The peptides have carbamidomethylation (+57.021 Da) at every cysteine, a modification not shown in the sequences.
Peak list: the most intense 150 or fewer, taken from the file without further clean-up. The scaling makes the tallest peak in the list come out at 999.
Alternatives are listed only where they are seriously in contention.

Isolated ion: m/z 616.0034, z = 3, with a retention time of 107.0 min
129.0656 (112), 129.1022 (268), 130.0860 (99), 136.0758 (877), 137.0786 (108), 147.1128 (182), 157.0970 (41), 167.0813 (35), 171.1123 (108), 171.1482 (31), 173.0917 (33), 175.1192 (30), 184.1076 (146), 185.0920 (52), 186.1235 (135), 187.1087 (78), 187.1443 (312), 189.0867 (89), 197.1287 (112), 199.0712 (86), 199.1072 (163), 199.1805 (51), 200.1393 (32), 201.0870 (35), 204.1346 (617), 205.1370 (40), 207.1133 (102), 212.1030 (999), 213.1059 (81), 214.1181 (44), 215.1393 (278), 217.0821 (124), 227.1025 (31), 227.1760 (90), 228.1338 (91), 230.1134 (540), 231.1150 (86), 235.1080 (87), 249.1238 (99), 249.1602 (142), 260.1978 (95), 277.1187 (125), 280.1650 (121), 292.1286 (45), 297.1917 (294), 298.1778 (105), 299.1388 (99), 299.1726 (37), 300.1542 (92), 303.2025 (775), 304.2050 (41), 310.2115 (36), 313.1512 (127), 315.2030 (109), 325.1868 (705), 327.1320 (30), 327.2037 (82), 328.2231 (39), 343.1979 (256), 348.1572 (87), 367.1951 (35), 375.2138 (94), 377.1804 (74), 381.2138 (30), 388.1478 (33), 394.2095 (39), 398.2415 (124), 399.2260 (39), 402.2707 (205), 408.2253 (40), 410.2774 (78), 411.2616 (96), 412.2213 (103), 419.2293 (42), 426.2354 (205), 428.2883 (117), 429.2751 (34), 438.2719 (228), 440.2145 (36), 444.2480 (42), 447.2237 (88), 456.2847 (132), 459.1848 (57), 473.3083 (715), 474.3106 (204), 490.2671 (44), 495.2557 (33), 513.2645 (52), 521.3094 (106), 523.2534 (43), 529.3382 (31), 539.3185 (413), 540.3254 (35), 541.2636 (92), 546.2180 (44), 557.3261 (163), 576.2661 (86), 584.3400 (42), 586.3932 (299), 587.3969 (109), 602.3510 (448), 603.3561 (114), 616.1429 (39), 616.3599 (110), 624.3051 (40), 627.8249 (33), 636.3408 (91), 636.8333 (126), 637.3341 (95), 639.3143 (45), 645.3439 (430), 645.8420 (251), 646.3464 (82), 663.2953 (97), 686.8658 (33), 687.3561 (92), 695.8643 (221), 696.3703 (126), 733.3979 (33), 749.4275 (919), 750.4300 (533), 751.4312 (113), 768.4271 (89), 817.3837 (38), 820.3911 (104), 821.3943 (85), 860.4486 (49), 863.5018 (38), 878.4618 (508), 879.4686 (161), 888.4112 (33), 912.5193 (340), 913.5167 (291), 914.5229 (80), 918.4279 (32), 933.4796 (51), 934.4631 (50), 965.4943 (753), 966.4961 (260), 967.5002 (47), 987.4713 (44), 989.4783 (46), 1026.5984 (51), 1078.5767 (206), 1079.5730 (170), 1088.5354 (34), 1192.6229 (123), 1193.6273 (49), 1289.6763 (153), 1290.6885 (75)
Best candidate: GATLLTPNLSEFEAVVGK, probability 0.99
Modifications: none | Elemental formula: C83H136N20O27 | Calculated monoisotopic mass: 1844.9884 Da | Share of listed intensity explained: 67% | Bonds covered: 16 of 17 | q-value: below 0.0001 | Order taken from the database: G1-A2
Fragment matches:
b3-H2O: 212.1030
y3: 303.2025
y9: 965.4943
y5: 473.3083
b4-H2O: 325.1868
y2: 204.1346
b3: 230.1134
y8: 878.4618
y6: 602.3510
y12++: 645.3439
b6-H2O: 539.3185
int(TL-CO): 187.1443
int(TL): 215.1393
y1-H2O: 129.1022
y9 13C: 966.4961
b4: 343.1979
y12++ 13C: 645.8420
b5-H2O: 438.2719
y13++: 695.8643
y10: 1078.5767
int(LTPN): 426.2354
y4: 402.2707
y5 13C: 474.3106
y1: 147.1128
y10 13C: 1079.5730
int(TP): 199.1072
b6: 557.3261
y8 13C: 879.4686
y12: 1289.6763
y2-H2O: 186.1235
b5: 456.2847
int(TPN): 313.1512
y12-NH3++: 636.8333
y13++ 13C: 696.3703
int(EF): 277.1187
int(SE): 217.0821
y11: 1192.6229
a5: 428.2883
y6 13C: 603.3561
int(TL-H2O): 197.1287
b2: 129.0656
a4: 315.2030
int(AV): 171.1123
int(PNLS): 412.2213
int(EF-CO): 249.1238
y1-NH3: 130.0860
y12-NH3++ 13C: 637.3341
y7++: 375.2138
y13-NH3++: 687.3561
int(EAV): 300.1542
int(PNLSE): 541.2636
y12-H2O++: 636.3408
int(NL): 228.1338
int(LL): 227.1760
int(SE-CO): 189.0867
b8: 768.4271
int(FEAV): 447.2237
int(FEA): 348.1572
int(SE-H2O): 199.0712
b3 13C: 231.1150
y12++ 13C2: 646.3464
int(AVVG): 327.2037
b3-H2O 13C: 213.1059
y2-NH3: 187.1087
y12 13C: 1290.6885
int(LL-CO): 199.1805
y11 13C: 1193.6273
y8-H2O: 860.4486
y9 13C2: 967.5002
y6-H2O: 584.3400
int(VG): 157.0970
y3 13C: 304.2050
y2 13C: 205.1370
int(EAVV): 399.2260
int(TLL): 328.2231
b9-H2O: 863.5018
int(TLL-H2O): 310.2115
int(EA): 201.0870
b6-H2O 13C: 540.3254
int(AT): 173.0917
y13-H2O++: 686.8658
int(NL-CO): 200.1393
a6: 529.3382

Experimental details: This sample is of Escherichia coli origin. Recorded for this sample: strain: K-12; material: cell pellet; medium: M9 minimal medium with glucose. The digest was prepared with trypsin. Fragmentation was carried out by HCD, with Q Exactive Plus as the instrument.